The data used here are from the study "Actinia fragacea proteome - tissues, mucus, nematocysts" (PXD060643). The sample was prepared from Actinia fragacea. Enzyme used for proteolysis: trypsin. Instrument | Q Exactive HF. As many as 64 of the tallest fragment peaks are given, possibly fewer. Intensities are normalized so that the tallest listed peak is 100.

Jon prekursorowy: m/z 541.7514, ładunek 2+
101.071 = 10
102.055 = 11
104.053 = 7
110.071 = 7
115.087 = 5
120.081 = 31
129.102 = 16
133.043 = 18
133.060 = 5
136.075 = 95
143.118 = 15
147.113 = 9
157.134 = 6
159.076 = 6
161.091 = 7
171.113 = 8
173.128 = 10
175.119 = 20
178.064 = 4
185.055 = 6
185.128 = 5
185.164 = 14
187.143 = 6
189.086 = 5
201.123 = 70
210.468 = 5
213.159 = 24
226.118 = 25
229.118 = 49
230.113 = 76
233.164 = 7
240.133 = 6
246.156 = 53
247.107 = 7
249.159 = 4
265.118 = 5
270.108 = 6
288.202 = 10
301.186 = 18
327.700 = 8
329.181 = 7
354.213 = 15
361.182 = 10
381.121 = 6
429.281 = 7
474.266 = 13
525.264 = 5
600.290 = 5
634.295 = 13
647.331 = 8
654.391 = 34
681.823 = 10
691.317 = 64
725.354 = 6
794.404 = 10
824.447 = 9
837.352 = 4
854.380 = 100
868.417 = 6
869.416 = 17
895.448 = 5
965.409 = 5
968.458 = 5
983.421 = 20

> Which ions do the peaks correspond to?
y1	175.119
y2	246.156
y3	361.182
y4	474.266
y5	634.295
y6	691.317
y7	854.380
y8	983.421
b2	229.118
y8-H2O	965.409
a2	201.123
internal YGC[Carbamidomethyl]	381.121
imm. E	102.055
imm. C(cam)	133.043
imm. Y	136.075

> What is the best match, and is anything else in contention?
VEYGC[Carbamidomethyl]LDAR (prob. 99%)